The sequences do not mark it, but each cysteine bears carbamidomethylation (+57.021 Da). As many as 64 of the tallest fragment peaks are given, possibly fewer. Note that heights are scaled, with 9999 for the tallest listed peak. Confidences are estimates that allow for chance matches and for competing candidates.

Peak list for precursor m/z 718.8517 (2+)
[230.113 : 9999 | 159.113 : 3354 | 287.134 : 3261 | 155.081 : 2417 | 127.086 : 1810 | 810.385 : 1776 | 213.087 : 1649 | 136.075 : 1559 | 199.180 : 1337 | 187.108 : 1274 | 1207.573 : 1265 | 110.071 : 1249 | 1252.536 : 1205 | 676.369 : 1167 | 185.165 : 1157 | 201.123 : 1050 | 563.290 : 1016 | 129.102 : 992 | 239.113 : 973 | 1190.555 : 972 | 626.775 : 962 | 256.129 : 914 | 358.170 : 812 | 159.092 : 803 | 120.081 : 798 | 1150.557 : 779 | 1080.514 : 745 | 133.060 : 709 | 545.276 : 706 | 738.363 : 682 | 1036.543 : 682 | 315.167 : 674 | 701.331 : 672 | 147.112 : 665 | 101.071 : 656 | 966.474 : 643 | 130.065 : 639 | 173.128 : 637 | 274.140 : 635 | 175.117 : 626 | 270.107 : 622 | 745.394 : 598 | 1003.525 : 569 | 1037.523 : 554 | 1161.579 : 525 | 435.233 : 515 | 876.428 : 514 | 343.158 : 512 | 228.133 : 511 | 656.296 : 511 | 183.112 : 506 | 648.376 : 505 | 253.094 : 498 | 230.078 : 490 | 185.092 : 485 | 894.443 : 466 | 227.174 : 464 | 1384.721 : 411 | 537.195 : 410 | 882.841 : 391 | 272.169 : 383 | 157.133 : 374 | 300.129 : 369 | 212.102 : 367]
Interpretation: HTGPGILSMANAGPN
Probability: 99%
PTMs: none
Monoisotopic mass: 1435.6878 Da
Error: +0.7 ppm
Explained intensity: 56%
Cleavages seen: 8 of 14
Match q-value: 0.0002
Source protein: Peptidyl-prolyl cis-trans isomerase A (PPIA, P62937)
Location: 92-106
Cleavage: one end was not made by the enzyme
Order taken from the database: H1-T2, G3-I6, S8-M9, A10-N11
Annotation:
  230.113 y2
  287.134 y3
  155.081 internal GP
  127.086 internal GP-CO
  213.087 y2-NH3
  199.180 internal IL-CO
  1207.573 b13
  110.071 imm(H)
  676.369 b7
  201.123 internal LS
  563.290 b6
  239.113 b2
  1190.555 b13-NH3
  256.129 internal TGP
  358.170 y4
  1150.557 b12
  133.060 y1
  545.276 b6-H2O
  173.128 internal LS-CO
  270.107 y3-NH3
  745.394 b8-H2O
  876.428 b9-H2O
  183.112 internal LS-H2O
  648.376 a7
  894.443 b9
  227.174 internal IL
  212.102 y2-H2O

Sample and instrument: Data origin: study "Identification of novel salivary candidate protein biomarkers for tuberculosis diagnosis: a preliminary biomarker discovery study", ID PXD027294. Source organism: Homo sapiens. Conditions of this sample: material: saliva. Proteins were digested with trypsin. Spectra were recorded on Q Exactive using HCD fragmentation.